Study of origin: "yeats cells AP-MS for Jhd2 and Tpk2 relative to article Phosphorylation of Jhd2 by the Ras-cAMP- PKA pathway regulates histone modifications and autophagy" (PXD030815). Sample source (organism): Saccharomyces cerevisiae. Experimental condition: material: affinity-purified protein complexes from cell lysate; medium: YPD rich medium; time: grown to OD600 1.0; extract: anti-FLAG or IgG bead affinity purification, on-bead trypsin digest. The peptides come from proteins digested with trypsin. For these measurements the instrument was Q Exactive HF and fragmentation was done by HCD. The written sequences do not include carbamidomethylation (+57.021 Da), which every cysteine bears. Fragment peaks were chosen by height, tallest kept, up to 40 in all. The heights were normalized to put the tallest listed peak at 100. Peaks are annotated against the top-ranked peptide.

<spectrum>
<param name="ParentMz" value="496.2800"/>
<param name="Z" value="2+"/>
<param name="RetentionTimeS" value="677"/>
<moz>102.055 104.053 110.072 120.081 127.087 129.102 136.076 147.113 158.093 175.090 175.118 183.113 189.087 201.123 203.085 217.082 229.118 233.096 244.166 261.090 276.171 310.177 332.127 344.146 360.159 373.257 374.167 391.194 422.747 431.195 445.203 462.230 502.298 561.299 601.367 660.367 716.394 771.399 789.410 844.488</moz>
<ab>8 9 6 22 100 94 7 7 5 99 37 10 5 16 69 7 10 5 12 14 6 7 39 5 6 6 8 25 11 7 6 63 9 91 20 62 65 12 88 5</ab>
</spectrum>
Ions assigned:
  175.118 y1
  373.257 y3
  502.298 y4
  601.367 y5
  716.394 y6
  844.488 y7
  422.747 y7++
  276.171 b2
  391.194 b3
  158.093 y1-NH3
  374.167 b3-NH3
  344.146 int DVE
  102.055 imm(E)
  120.081 imm(F)
Best candidate: FKDVEVVR
Probability correct: 99%
Modifications: none
Bonds covered: 6 of 7
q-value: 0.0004
Source protein: Cell division control protein 73 (CDC73, Q06697)
Location: 370-377
Organism: Saccharomyces cerevisiae
Measured neutral mass: 990.545 Da
Order not fixed by the main ion series: none
Likely also present: AMEVVASER/2 at m/z 496.25, with b2 203.085, b3 332.127, b4 431.195, y4 462.230, y5 561.299, y6 660.367, y7 789.410